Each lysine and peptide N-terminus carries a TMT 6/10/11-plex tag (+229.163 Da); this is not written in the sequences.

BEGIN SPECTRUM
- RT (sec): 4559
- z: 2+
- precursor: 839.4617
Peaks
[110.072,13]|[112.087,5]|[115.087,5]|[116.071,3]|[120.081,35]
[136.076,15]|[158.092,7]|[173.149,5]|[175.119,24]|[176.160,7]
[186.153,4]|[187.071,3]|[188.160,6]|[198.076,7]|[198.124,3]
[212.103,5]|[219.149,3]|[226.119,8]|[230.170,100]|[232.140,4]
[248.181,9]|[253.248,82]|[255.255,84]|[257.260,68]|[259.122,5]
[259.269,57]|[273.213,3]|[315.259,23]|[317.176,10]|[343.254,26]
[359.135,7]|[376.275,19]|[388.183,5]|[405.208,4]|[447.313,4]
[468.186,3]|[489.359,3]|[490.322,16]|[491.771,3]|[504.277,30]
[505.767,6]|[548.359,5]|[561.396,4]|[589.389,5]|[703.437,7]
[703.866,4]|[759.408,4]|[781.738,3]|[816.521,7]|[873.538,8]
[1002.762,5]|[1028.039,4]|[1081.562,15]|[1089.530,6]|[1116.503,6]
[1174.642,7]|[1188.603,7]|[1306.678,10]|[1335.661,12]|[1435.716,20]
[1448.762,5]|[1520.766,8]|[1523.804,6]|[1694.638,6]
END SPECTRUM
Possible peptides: {"IFVGGLGWDVTER": "secure"}
Elemental formula: C75[13C]4H121N18[15N]O21; Calculated monoisotopic mass: 1676.9089 Da; Error: -0.0 ppm; Intensity explained: 38%; Backbone bonds with an ion: 9 of 12; From protein: Glycine-rich RNA-binding protein rz1b (KIW84_066152, A0A9D4WJ30); Location: 9-21; Organism: Pisum sativum; Measured neutral mass: 1676.909 Da; Order not fixed by the main ion series: W8-D9, T11-E12
Peak assignments: 112.087 [imm R-NH3] | 120.081 [imm F] | 158.092 [y1-NH3] | 175.119 [y1] | 230.170 [cleaved tag] | 315.259 [a1] | 343.254 [b1] | 359.135 [int(GWD)] | 388.183 [y3-NH3] | 405.208 [y3] | 490.322 [b2] | 504.277 [y4] | 561.396 [a3] | 589.389 [b3] | 703.437 [b5] | 816.521 [b6] | 873.538 [b7] | 1089.530 [y10] | 1174.642 [b9] | 1188.603 [y11] | 1335.661 [y12]

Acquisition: The sample was obtained from Lathyrus oleraceus subsp. oleraceus. The sample: material: seed protein isolate. Proteins were digested with trypsin. The spectra were recorded on Q Exactive.